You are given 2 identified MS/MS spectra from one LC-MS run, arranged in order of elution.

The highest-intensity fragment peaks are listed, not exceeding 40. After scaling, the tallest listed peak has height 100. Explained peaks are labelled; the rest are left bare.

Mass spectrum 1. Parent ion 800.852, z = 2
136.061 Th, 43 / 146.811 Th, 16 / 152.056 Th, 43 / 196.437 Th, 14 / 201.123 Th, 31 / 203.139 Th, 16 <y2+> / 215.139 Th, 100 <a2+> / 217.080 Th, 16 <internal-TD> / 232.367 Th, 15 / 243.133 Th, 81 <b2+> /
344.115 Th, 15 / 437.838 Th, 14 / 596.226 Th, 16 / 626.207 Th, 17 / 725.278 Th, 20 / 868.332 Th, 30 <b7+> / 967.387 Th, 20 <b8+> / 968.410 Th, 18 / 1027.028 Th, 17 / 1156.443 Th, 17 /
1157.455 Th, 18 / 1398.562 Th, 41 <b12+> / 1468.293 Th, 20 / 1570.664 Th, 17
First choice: IEEDEDHVQSTDIA (prob. 0.85)
PTMs: none
Monoisotopic mass: 1599.6900 Da
Residues whose order the peaks leave open: I1-E2, E3-H7, Q9-D12, I13-A14

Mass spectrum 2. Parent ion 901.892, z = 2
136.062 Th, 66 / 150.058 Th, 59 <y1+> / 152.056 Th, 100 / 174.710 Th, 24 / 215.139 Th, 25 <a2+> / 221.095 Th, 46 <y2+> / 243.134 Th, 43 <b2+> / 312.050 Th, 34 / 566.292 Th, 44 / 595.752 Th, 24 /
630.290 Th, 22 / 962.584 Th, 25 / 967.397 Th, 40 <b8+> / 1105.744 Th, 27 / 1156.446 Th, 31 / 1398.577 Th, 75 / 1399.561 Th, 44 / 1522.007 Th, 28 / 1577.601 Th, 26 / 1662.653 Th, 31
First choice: IEEDEDHVQSTDIAAM (prob. 0.90)
PTMs: none
Monoisotopic mass: 1801.7676 Da
Residues whose order the peaks leave open: I1-E2, E3-V8, Q9-A14

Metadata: Live conidia washed in ammonium bicarbonate, shaved with trypsin for 5 min, filtered and dried; secreted proteins purified by C4 SPE and digested. Nano-RSLC C18 reversed-phase, Q Exactive Plus/HF, positive mode, Top10 DDA with HCD. Sample conditions: strain: CEA10; material: resting conidia. Digestion protease: trypsin.